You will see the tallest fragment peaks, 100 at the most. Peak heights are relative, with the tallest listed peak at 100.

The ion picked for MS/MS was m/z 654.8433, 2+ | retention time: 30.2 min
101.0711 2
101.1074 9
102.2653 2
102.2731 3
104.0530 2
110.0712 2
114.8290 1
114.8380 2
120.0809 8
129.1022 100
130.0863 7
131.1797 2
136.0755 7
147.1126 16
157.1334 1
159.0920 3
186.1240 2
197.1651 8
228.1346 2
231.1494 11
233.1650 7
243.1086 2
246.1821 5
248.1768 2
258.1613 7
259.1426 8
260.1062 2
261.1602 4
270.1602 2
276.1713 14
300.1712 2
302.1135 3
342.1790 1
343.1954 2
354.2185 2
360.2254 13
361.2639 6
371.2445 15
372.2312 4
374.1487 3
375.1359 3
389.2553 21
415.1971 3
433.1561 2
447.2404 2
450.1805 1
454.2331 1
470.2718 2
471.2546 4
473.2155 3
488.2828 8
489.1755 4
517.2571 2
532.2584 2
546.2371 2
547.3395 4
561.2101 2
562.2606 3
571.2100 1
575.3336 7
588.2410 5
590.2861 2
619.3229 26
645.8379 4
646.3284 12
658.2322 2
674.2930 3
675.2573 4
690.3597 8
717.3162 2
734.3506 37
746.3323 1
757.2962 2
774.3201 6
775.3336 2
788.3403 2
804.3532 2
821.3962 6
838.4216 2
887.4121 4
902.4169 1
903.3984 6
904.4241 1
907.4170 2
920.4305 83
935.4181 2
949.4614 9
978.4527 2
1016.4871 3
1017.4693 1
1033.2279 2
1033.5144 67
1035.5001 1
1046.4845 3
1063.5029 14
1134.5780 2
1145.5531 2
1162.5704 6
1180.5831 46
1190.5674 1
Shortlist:
1. KFIWDMQNVK, very high
PTMs: none; Elemental formula: C61H93N15O15S; Share of listed intensity explained: 86%; Backbone bonds with an ion: 9 of 9; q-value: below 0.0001; Order not fixed by the main ion series: none
Peak annotations: Q immonium = 101.0711; a1 = 101.1074; M immonium = 104.0530; F immonium = 120.0809; y1-18 = 129.1022; y1-17 = 130.0863; y1 = 147.1126; W immonium = 159.0920; int(FI-28) = 233.1650; int(QN) = 243.1086; y2 = 246.1821; a2 = 248.1768; b2-18 = 258.1613; b2-17 = 259.1426; int(MQ) = 260.1062; int(FI) = 261.1602; b2 = 276.1713; int(IW) = 300.1712; int(WD) = 302.1135; int(QNV) = 342.1790; y3-17 = 343.1954; y3 = 360.2254; a3 = 361.2639; b3-18 = 371.2445; b3-17 = 372.2312; int(MQN) = 374.1487; int(DMQ) = 375.1359; b3 = 389.2553; int(IWD) = 415.1971; int(WDM) = 433.1561; int(FIW) = 447.2404; y4-18 = 470.2718; y4-17 = 471.2546; int(MQNV) = 473.2155; y4 = 488.2828; int(DMQN) = 489.1755; y8^2+ = 517.2571; b8^2+ = 532.2584; int(IWDM) = 546.2371; a4 = 547.3395; int(WDMQ) = 561.2101; b4 = 575.3336; y5 = 619.3229; precursor-18^2+ = 645.8379; precursor-17^2+ = 646.3284; b5 = 690.3597; y6 = 734.3506; b6 = 821.3962; y7-18 = 902.4169; y7-17 = 903.3984; y7 = 920.4305; b7 = 949.4614; y8-17 = 1016.4871; y8 = 1033.5144; b8-17 = 1046.4845; b8 = 1063.5029; a9 = 1134.5780; b9-17 = 1145.5531; b9 = 1162.5704; y9 = 1180.5831

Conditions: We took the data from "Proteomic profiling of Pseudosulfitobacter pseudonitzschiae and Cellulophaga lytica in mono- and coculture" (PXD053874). Species in the dataset: Cellulophaga lytica and Pseudosulfitobacter pseudonitzschiae. Recorded for this sample: material: cells from agar colonies; medium: RMAR agar (1.2% agar). Protease for the digest: trypsin. Tandem mass spectra were obtained on Orbitrap Exploris 480 by means of HCD fragmentation.